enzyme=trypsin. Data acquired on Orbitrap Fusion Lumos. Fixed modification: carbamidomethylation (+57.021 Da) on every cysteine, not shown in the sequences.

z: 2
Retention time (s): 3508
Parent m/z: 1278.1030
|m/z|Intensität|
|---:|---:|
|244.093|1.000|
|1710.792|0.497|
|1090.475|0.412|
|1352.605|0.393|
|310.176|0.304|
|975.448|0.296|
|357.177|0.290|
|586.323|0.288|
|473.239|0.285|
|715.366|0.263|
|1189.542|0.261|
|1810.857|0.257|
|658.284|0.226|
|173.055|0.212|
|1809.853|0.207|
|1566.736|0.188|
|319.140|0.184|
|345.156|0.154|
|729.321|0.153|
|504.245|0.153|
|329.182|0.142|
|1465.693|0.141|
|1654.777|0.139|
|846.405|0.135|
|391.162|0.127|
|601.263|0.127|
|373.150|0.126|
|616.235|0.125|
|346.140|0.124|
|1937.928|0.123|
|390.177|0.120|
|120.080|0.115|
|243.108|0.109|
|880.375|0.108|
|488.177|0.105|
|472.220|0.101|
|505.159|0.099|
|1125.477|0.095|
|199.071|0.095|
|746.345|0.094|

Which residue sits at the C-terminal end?
The residue is lysine (K).

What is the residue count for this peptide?
Residues: 23.

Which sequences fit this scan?
DGAIFNGAVGSTLYVDEMELYYK
Conf.: 0.99
Runners-up: none in contention

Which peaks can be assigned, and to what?
imm. F 120.08, b2 173.06, int. NGA 243.11, b3 244.09, y2 310.18, int. FNG 319.14, a4 329.18, b4 357.18, int. FNGA 390.18, y3 473.24, b5 504.25, int. DEME 505.16, y4 586.32, b6-NH3 601.26, b7-NH3 658.28, y5 715.37, b8-NH3 729.32, b8 746.35, y6 846.41, y7 975.45, y8 1090.48, y9 1189.54, y10 1352.61, y11 1465.69, y12 1566.74, y14 1710.79, y15 1809.85, y15 M+1 1810.86, y17 1937.93

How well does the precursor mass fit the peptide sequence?
Calculated m/z: 1278.1042; error: -0.9 ppm.

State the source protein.
Putative carbohydrate metabolism domain-containing protein (PIOMA14_II_0312, A0A0T7AP35), residues 352 to 374 (other genes whose proteins hold it: 12).

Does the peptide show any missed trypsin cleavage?
There are none.

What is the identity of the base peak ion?
The peak at m/z 244.093 is b3: the first 3 residues (DGA), charge 1+.